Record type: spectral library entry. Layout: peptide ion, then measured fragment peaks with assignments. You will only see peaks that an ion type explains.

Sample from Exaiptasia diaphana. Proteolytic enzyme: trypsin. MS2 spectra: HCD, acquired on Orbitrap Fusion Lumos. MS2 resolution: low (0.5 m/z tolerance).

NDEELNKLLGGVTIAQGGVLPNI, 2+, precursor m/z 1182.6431
212.17	43	b2-H2O
229.17	7	y2-NH3
230.11	7	b2
246.12	12	y2
325.18	9	y3-H2O
343.18	100	y3
359.19	8	b3
438.24	8	y4-H2O
456.31	26	y4
457.28	9	y4 M+1
471.17	7	b4-NH3
488.17	14	b4
601.37	7	b5
692.46	8	b13 2+
843.46	9	b7
938.52	11	b8-H2O
956.48	23	b8
957.49	9	b8 M+1
1069.67	20	b9
1070.67	17	b9 M+1
1282.73	9	b12
Certainty: firm